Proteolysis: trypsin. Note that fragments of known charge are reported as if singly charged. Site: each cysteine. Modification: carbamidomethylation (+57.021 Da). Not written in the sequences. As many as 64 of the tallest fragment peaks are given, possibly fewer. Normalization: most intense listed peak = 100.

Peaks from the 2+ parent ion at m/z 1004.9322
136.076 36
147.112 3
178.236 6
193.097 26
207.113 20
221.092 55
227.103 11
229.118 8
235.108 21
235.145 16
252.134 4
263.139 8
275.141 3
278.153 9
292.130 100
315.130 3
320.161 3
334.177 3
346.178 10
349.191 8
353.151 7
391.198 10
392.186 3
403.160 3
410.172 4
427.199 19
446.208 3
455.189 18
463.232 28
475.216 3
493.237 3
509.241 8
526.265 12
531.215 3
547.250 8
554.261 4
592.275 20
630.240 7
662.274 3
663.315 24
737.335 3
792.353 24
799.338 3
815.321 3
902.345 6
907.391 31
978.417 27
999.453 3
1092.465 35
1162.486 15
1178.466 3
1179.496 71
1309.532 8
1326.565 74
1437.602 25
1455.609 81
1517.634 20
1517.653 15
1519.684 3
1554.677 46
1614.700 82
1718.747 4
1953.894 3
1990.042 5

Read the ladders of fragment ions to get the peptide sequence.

Precursor m/z 1004.9322 at 2+ works out to 2007.850 Da neutral mass.

y series, reading in from the C-terminus, initial value water plus a proton (19.018):
y1 147.112: +128.094 = K
y2 278.153: +131.041 = M
y3 349.191: +71.038 = A
y4 463.232: +114.041 = N
y5 592.275: +129.043 = E
y6 663.315: +71.040 = A
y7 792.353: +129.038 = E
y8 907.391: +115.038 = D
y9 978.417: +71.026 = A
y10 1092.465: +114.048 = N
y11 1179.496: +87.031 = S
y12 1326.565: +147.069 = F
y13 1455.609: +129.044 = E
y14 1554.677: +99.068 = V
Last y -> MH+ (whole peptide): 454.18 = a stretch of undetermined residues

Reading from the N-terminal end, the b series starts at a proton (1.007):
b2 221.092: +220.085 = tentatively G + Y, order unknown
b3 292.130: +71.038 = A
b4 455.189: +163.059 = Y
b5 554.261: +99.072 = V

From these steps alone: (220.085 Da)AYVEFSNADEAENAMK.

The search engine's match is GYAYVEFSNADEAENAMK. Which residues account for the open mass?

GY weighs 220.085, for the gap of 220.085.
The whole peptide comes to 2007.852 Da, against 2007.850 measured.

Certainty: secure, 99%
Labelled peaks: {"Y immonium": 136.076, "y1": 147.112, "a2": 193.097, "internal YA-CO": 207.113, "b2": 221.092, "internal VE": 229.118, "internal YA": 235.108, "internal YV-CO": 235.145, "internal YV": 263.139, "y2": 278.153, "b3": 292.130, "internal AEN": 315.130, "internal AYV": 334.177, "y3": 349.191, "a4": 427.199, "y4-NH3": 446.208, "b4": 455.189, "y4": 463.232, "a5": 526.265, "b5": 554.261, "y5": 592.275, "y6": 663.315, "y7": 792.353, "y8": 907.391, "y9": 978.417, "y10": 1092.465, "y11": 1179.496, "y12-NH3": 1309.532, "y12": 1326.565, "y13-H2O": 1437.602, "y13": 1455.609, "y14": 1554.677}